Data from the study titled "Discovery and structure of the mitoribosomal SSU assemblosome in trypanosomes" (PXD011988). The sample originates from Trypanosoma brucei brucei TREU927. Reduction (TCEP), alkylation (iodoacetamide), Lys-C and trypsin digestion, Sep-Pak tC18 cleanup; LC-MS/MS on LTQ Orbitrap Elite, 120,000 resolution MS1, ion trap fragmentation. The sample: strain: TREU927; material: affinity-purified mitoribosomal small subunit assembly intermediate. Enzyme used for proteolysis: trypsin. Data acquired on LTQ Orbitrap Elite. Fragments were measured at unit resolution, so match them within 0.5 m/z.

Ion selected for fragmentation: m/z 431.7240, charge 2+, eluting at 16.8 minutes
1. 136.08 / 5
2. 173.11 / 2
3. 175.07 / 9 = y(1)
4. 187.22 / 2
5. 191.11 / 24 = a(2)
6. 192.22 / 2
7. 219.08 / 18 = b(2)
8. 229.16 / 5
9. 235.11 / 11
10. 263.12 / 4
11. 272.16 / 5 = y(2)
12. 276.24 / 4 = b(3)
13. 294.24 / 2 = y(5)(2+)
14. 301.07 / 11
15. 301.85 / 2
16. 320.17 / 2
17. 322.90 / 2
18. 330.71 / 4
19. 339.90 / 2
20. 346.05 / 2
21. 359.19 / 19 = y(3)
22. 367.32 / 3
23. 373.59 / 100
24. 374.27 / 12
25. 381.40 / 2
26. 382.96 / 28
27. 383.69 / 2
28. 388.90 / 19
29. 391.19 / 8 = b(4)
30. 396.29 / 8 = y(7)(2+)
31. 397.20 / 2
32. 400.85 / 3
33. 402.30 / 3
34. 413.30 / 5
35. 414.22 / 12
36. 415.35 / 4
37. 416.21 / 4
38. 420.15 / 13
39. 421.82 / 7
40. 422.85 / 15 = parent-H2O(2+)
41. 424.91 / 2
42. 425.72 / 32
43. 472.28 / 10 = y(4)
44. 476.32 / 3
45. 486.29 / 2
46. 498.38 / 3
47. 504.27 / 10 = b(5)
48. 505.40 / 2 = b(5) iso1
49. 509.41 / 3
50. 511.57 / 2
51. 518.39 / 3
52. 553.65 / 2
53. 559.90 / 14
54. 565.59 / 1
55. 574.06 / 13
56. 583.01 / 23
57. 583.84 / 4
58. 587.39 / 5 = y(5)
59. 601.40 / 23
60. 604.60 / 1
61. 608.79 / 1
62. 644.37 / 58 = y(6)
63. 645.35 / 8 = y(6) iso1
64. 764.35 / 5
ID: AFGDISPR (confidence 0.99)
Mods: none
Calculated mass: 861.4345 Da
Precursor error: -1.2 ppm
Share of listed intensity explained: 33%
Taxon: Trypanosoma brucei
Neutral mass: 861.433 Da
Order not shown by the fragments: none